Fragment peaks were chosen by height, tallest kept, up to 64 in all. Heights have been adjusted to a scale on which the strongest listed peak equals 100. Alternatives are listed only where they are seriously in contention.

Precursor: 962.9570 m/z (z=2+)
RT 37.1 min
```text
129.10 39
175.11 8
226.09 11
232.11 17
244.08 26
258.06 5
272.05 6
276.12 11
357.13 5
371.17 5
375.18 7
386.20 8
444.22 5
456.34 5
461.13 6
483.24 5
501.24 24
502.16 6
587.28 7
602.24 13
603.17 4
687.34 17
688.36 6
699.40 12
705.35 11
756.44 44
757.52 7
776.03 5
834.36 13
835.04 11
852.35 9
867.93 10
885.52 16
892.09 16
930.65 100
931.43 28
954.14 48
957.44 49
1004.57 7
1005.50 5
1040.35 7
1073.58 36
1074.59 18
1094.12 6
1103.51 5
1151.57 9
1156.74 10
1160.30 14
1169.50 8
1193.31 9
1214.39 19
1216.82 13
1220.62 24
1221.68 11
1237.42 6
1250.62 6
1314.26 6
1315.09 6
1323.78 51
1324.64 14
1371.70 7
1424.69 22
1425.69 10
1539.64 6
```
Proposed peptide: AADKDTCFSTEGPNLVTR (prob. 99%)
Mass error: -0.1 ppm; Share of listed intensity explained: 53%; Cleavages seen: 13 of 17; Species: Mus musculus; Order taken from the database: S9-T10, P13-L15
Ion assignments: 175.11 y1, 276.12 y2, 375.18 y3, 699.40 y6, 756.44 y7, 885.52 y8, 1073.58 y10, 1220.62 y11, 1323.78 y12, 1424.69 y13, 1539.64 y14, 892.09 y16^2, 258.06 b3, 386.20 b4, 501.24 b5, 602.24 b6, 705.35 b7, 852.35 b8, 1040.35 b10, 1169.50 b11, 776.03 b15^2, 357.13 y3-18, 483.24 b5-18, 687.34 b7-18, 834.36 b8-18, 1151.57 b11-18, 954.14 p-18^2, 502.16 b5+i, 603.17 b6+i, 757.52 y7+i, 1074.59 y10+i, 1221.68 y11+i, 1324.64 y12+i, 1425.69 y13+i

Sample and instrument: The sample was obtained from Mus musculus. Sample details: strain: TX1072 female embryonic stem cell line or derived clone; material: embryonic stem cell nuclear extract; extract: anti-FLAG immunoprecipitation, on-bead digest. Digestion: trypsin. Fragmentation was carried out by HCD, with Orbitrap Fusion as the instrument. Fragment tolerance: 0.5 m/z.